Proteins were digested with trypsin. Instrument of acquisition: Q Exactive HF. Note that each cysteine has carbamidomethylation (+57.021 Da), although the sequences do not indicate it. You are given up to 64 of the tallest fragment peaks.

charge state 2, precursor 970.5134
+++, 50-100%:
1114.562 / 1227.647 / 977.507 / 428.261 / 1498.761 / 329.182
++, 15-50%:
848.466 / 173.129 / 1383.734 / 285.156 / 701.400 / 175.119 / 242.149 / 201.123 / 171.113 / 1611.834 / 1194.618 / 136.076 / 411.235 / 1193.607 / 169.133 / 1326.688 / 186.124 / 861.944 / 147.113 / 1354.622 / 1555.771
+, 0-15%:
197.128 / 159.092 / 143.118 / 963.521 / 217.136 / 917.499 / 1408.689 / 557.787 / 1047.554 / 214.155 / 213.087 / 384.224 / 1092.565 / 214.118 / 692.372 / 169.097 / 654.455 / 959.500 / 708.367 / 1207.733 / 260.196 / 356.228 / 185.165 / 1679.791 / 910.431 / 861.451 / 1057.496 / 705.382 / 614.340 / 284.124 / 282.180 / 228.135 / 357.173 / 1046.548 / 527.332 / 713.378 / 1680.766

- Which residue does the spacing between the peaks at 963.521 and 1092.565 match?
  A residue mass of 129.043, that of glutamate (E), matches the observed gap of 129.044.

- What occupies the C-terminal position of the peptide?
  Arginine, R.

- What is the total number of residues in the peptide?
  Residue count: 18.

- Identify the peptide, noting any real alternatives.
  TVQIDGVLHEFSSVPGVR (confidence 99%)

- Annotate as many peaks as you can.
  175.119,y1
428.261,y4
527.332,y5
701.400,y7
848.466,y8
977.507,y9
1114.562,y10
557.787,y10(2+)
1227.647,y11
1383.734,y13
692.372,y13(2+)
1498.761,y14
1611.834,y15
201.123,b2
329.182,b3
713.378,b7
963.521,b9
1092.565,b10
411.235,y4-NH3
959.500,y9-H2O
861.451,y16-H2O(2+)
861.944,y16-NH3(2+)
173.129,a2
169.133,internal VP-CO
197.128,internal VP
214.155,internal QI-CO
228.135,internal VQ
242.149,internal QI

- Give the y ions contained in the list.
  y1, y4, y5, y7, y8, y9, y10, y11, y13, y14 and y15.

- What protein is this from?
  DNA-directed RNA polymerase subunit alpha (rpoA, A0A1I7NCP4, Hyphomicrobium facile), residues 63 to 80 (shared; other genes: 1).